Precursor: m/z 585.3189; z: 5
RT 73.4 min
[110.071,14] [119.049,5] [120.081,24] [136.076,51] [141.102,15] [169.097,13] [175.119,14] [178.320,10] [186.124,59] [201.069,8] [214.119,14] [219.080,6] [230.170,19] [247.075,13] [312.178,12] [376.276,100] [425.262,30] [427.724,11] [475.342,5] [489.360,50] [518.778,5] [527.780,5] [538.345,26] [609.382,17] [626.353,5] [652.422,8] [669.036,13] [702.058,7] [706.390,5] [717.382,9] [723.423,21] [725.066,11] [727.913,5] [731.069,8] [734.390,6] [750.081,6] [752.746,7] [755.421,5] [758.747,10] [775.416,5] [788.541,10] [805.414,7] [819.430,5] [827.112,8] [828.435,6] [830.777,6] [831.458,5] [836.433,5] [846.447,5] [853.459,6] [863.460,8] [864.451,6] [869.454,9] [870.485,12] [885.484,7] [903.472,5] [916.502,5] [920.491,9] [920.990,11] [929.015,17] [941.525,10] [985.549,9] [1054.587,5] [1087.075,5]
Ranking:
  NVNVQNFHISWK[TMT6plex]DGLAFNALIHR, probability 99%
Modified residues: a TMT 6/10/11-plex tag on K12
Chemical formula: C131[13C]4H205N38[15N]O34
Calculated mass: 2921.5616 Da
Error: -1.2 ppm
From protein: Alpha-actinin-4 (ACTN4, O43707)
Protein positions: 182-204
Species: Homo sapiens
Order taken from the database: N1-V2, N3-H8, S10-L15
Labelled peaks: {"imm H": 110.071, "imm F": 120.081, "y(1)": 175.119, "a(2)": 186.124, "b(2)": 214.119, "whole tag": 230.170, "y(2)": 312.178, "y(3)": 425.262, "y(4)": 538.345, "y(5)": 609.382, "y(6)-NH3": 706.390, "y(6)": 723.423, "y(7)-NH3": 853.459, "y(7)": 870.485, "y(14)-NH3++": 920.491, "y(14)-NH3++ M+1": 920.990, "y(14)++": 929.015, "y(8)": 941.525, "y(15)++": 985.549}

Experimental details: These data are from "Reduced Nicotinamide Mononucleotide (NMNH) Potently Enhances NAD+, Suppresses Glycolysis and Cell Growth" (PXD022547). Sampled organism(s): Homo sapiens. Experimental condition: material: cultured cells. The sample was digested using trypsin. Spectra were recorded on Orbitrap Fusion Lumos using HCD fragmentation.